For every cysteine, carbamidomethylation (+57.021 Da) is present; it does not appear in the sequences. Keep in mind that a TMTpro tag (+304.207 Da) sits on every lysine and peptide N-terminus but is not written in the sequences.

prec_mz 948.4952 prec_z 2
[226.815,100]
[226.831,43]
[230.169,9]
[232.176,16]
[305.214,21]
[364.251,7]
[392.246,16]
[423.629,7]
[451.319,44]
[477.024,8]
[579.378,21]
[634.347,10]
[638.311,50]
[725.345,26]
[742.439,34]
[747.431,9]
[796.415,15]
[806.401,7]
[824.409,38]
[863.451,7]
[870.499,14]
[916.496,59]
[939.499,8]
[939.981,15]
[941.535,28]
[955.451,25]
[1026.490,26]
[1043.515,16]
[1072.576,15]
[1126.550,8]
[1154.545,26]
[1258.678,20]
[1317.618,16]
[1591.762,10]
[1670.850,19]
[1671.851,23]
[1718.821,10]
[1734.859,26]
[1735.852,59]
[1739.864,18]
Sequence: SMDSVMAQYQK
Confidence: almost certain
Modifications: only the fixed ones
Formula: C69[13C]14H136N16[15N]4O25S2
Error: -1.0 ppm
Bonds covered: 9 of 10
Measured neutral mass: 1894.976 Da
Order taken from the database: M2-D3
What each peak is:
whole tag 305.21
a_1 364.25
b_1 392.25
y_1 451.32
y_2 579.38
b_3 638.31
b_4 725.35
y_3 742.44
a_5 796.42
b_5-18 806.40
b_5 824.41
y_4 870.50
prec-17^2 939.98
y_5 941.54
b_6 955.45
b_7 1026.49
y_6 1072.58
a_8 1126.55
b_8 1154.55
y_8 1258.68
b_9 1317.62

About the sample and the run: Protein cleavage by trypsin. Run on Orbitrap Fusion Lumos.